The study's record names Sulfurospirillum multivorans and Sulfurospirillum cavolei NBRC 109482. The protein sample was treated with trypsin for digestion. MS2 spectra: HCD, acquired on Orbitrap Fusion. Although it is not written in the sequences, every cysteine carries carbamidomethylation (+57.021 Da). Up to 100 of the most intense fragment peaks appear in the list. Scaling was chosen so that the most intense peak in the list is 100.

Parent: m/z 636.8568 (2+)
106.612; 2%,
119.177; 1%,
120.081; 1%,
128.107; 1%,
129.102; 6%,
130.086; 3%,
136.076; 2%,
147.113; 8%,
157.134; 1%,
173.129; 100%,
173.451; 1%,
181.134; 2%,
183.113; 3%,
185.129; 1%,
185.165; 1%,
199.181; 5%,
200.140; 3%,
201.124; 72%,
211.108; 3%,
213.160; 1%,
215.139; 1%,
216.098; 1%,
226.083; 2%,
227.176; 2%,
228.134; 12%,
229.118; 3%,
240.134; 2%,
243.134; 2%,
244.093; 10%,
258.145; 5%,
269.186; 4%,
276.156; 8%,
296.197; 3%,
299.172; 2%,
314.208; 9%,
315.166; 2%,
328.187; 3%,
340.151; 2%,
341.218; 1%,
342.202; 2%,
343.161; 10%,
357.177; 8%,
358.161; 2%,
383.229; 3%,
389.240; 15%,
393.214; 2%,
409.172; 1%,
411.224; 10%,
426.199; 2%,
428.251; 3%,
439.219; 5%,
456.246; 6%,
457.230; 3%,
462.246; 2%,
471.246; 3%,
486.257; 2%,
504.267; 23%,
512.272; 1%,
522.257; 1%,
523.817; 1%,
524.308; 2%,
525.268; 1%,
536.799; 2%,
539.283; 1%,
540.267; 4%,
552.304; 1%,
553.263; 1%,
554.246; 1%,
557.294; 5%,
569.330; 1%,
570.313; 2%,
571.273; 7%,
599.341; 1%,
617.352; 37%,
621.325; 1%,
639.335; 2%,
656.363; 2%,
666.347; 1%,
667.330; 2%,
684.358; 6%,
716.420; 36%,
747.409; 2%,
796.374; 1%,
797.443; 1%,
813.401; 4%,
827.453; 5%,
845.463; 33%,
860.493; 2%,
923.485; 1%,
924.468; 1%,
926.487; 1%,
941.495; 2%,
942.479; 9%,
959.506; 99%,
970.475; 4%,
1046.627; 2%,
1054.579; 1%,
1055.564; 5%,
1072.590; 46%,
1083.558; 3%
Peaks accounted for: 129.102 (y1-18), 130.086 (y1-17), 147.113 (y1), 173.129 (a2), 183.113 (b2-18), 185.165 (int(VL-28)), 199.181 (int(LI-28)), 200.140 (int(IN-28)), 201.124 (b2), 211.108 (int(EV-18)), 213.160 (int(VL)), 215.139 (int(LE-28)), 216.098 (int(NE-28)), 226.083 (int(NE-18)), 227.176 (int(LI)), 228.134 (int(IN)), 229.118 (int(EV)), 243.134 (int(LE)), 244.093 (int(NE)), 258.145 (y2-18), 276.156 (y2), 296.197 (b3-18), 314.208 (b3), 328.187 (int(VLD)), 340.151 (int(DLE-18)), 341.218 (int(LIN)), 342.202 (int(EVL)), 343.161 (int(NEV)), 357.177 (int(INE)), 358.161 (int(DLE)), 389.240 (y3), 411.224 (b4-17), 428.251 (b4), 456.246 (int(INEV)), 457.230 (int(EVLD)), 471.246 (int(LDLE)), 486.257 (y4-18), 504.267 (y4), 536.799 (y9^2+), 539.283 (b5-18), 540.267 (b5-17), 557.294 (b5), 599.341 (y5-18), 617.352 (y5), 639.335 (b6-17), 656.363 (b6), 716.420 (y6), 827.453 (y7-18), 845.463 (y7), 941.495 (y8-18), 942.479 (y8-17), 959.506 (y8), 1054.579 (y9-18), 1055.564 (y9-17), 1072.590 (y9)
Best candidate: SLINEVLDLEK
Posterior probability: 0.99
Elemental formula: C56H97N13O20; Monoisotopic mass: 1271.6973 Da; Mass error: +1.4 ppm; Explained intensity: 88%; Bond coverage: 9 of 10; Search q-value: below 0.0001; Precursor neutral mass: 1271.699 Da; Stretches of unproven order: S1-L2